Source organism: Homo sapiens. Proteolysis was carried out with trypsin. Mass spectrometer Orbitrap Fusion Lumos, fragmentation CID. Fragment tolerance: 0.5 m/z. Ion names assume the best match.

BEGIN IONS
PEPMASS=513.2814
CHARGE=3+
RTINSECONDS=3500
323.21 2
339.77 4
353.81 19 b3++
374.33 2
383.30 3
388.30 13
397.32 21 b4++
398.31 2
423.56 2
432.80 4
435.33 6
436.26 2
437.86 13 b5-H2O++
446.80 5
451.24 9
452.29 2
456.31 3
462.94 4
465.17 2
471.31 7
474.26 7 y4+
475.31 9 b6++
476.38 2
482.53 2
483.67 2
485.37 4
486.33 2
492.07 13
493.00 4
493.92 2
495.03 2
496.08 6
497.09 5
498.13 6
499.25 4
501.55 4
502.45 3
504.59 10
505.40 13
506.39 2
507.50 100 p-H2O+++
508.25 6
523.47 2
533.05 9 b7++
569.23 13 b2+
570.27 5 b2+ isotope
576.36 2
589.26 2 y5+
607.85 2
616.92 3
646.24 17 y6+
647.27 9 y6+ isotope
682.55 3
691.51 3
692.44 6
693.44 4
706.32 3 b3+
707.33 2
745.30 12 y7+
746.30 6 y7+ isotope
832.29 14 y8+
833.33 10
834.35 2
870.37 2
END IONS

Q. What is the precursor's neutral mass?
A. Neutral mass = 3 × (m/z − 1.00728) = 1536.822 Da.

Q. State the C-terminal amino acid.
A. R = arginine.

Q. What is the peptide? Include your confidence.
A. (+304.21)-TYHSVGDSVLR
Confidence in the match: 99%
Alternative assignments: -

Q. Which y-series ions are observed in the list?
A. y4, y5, y6, y7 and y8.

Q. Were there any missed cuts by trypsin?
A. Count: 0.